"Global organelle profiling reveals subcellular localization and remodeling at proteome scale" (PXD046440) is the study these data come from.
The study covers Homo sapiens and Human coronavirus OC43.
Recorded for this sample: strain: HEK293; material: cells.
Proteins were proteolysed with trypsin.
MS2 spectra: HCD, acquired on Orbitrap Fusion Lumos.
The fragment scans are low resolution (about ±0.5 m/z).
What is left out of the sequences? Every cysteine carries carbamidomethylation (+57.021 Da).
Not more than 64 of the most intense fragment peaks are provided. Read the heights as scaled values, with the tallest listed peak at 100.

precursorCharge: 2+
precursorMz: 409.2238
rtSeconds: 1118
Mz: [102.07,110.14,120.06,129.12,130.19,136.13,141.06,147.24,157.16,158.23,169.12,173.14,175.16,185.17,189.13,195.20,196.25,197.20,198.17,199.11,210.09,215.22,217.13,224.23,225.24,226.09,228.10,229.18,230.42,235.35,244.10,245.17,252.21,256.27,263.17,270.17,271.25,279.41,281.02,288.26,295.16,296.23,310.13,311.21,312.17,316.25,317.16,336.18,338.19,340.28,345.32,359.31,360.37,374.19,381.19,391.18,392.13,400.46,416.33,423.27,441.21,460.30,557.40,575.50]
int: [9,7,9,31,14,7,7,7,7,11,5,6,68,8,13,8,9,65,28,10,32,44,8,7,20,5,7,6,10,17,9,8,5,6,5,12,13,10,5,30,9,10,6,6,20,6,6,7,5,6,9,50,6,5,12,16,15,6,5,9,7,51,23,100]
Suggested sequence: ELDTAIR
Posterior probability: 98%
Mods: none
Molecular formula: C34H60N10O13
Calculated monoisotopic mass: 816.4341 Da
Matched intensity: 45%
Bonds covered: 5 of 6
Species: Homo sapiens
Precursor neutral mass: 816.433 Da
Order taken from the database: E1-L2
Fragment matches: 575.50 is y5 | 175.16 is y1 | 460.30 is y4 | 359.31 is y3 | 215.22 is a2 | 288.26 is y2 | 557.40 is y5-18 | 225.24 is b2-18 | 271.25 is y2-17 | 270.17 is y2-18 | 102.07 is a1 | 157.16 is y1-18 | 441.21 is b4-18 | 340.28 is b3-18 | 360.37 is y3 isotope